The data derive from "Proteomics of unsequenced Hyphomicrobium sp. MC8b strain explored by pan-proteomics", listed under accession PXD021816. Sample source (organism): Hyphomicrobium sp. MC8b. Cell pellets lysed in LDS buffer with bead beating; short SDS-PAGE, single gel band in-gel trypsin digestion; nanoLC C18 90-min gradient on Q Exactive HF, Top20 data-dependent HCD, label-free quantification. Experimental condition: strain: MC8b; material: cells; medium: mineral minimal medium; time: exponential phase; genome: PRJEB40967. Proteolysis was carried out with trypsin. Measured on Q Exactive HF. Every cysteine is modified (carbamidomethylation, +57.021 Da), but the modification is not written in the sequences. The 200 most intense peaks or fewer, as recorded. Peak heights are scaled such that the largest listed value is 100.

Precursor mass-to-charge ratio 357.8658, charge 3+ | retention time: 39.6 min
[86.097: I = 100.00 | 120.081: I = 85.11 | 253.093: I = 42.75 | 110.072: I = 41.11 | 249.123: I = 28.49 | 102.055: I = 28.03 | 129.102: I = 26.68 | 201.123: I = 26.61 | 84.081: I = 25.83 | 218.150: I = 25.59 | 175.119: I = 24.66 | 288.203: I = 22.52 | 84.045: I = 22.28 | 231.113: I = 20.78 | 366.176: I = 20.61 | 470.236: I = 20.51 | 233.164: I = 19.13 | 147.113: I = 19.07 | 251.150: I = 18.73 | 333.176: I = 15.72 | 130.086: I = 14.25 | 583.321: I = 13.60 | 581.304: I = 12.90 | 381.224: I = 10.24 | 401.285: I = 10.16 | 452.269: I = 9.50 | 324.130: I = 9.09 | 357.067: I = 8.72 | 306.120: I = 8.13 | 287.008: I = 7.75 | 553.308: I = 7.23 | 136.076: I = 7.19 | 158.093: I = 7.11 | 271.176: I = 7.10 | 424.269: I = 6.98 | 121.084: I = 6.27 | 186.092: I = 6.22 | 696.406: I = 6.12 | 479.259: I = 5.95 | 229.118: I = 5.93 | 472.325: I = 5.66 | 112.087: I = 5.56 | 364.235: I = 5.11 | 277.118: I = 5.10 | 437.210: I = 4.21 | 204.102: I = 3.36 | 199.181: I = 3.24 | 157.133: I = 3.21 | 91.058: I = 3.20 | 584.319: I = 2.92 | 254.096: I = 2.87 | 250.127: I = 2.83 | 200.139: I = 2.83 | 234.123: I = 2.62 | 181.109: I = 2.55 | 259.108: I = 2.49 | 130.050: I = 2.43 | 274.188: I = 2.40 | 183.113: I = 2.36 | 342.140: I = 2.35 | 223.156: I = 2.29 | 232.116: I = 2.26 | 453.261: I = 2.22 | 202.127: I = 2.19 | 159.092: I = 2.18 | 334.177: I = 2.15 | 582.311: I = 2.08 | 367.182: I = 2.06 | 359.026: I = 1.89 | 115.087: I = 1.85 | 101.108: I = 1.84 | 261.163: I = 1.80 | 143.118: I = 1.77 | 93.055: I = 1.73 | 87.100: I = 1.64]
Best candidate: VEFLLHDAK (confidence 99%)
PTMs: none | Formula: C50H78N12O14 | Error: -0.4 ppm | Share of listed intensity explained: 71% | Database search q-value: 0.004 | Neutral mass: 1070.576 Da | Stretches of unproven order: V1-E2
Fragment ions: 86.097 L/I immonium | 120.081 F immonium | 253.093 internal-HD | 110.072 H immonium | 249.123 internal-EF-CO | 102.055 E immonium | 129.102 y1-H2O | 201.123 a2 | 84.081 K-NH3 immonium | 218.150 y2 | 84.045 E-H2O immonium | 366.176 internal-LHD | 470.236 y4 | 147.113 y1 | 251.150 internal-LH | 333.176 y3 | 130.086 y1-NH3 | 583.321 y5 | 324.130 internal-HDA | 121.084 F immonium 13C | 696.406 y6 | 479.259 internal-LLHD | 229.118 b2 | 364.235 internal-LLH | 277.118 internal-EF | 584.319 y5 13C | 254.096 internal-HD 13C | 250.127 internal-EF-CO 13C | 200.139 y2-H2O | 259.108 internal-EF-H2O | 223.156 internal-LH-CO | 202.127 a2 13C | 334.177 y3 13C | 367.182 internal-LHD 13C | 101.108 K immonium | 87.100 L/I immonium 13C